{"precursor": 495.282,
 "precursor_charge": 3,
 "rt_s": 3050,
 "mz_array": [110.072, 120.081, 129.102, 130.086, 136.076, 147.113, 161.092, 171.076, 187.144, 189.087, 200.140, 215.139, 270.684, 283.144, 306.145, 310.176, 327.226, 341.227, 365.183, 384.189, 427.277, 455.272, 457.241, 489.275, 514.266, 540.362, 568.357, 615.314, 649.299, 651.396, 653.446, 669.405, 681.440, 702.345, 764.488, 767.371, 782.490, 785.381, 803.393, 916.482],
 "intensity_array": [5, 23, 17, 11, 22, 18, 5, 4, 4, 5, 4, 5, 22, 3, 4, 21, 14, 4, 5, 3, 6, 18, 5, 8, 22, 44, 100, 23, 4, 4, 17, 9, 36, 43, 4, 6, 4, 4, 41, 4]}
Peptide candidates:
1. LARGGILTSTGFYK, probability 99%
PTMs: none | Monoisotopic mass: 1482.8195 Da | Bonds covered: 10 of 13 | Source protein: AT-rich interactive domain-containing protein 2 (ARID2, Q68CP9) | Protein positions: 556-569 | Measured neutral mass: 1482.824 Da | Order not shown by the fragments: L1-R3
Fragment matches: imm(F) (120.081) | y1-H2O (129.102) | y1-NH3 (130.086) | imm(Y) (136.076) | y1 (147.113) | int TS-CO (161.092) | int TS-H2O (171.076) | int LT-CO (187.144) | int TS (189.087) | int LT (215.139) | int TGF (306.145) | y2 (310.176) | b3 (341.227) | a5 (427.277) | b5 (455.272) | y3 (457.241) | parent-H2O(3+) (489.275) | y4 (514.266) | a6 (540.362) | b6 (568.357) | y5 (615.314) | a7 (653.446) | b7 (681.440) | y6 (702.345) | b8 (782.490) | y7-H2O (785.381) | y7 (803.393) | y8 (916.482)

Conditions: organism=Homo sapiens. The sample: strain: U2OS; treatment: hydroxyurea; time: 24 h; extract: His10-SUMO-2 conjugate purification (denaturing). Proteolysis: trypsin. Method used for fragmentation: HCD.